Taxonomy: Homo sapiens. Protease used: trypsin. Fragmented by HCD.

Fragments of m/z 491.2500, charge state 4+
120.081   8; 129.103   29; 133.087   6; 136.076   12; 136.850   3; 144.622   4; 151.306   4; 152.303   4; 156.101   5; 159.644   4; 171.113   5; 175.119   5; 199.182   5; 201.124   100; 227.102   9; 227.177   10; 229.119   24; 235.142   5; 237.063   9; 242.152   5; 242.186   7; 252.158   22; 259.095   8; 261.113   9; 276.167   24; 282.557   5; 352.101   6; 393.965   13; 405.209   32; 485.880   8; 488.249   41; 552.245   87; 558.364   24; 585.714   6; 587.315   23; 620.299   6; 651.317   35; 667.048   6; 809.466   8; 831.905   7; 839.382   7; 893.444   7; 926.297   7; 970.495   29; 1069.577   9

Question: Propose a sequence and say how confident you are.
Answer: DILKPEIMEEIVM(ox)ETR (confidence 0.90)

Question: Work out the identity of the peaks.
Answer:
| m/z | ion |
|---|---|
| 175.119 | y1 |
| 199.182 | internal IL-CO |
| 201.124 | a2 |
| 227.102 | internal PE |
| 227.177 | internal IL |
| 229.119 | b2 |
| 242.186 | internal LK |
| 259.095 | internal EE |
| 276.167 | y2 |
| 405.209 | y3 |
| 488.249 | y4-CH4SO |
| 552.245 | y4 |
| 587.315 | y5-CH4SO |
| 651.317 | y5 |
| 893.444 | y7 |

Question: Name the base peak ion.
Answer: m/z 201.124, ion a2, the first 2 residues (DI), charge 1+, minus CO.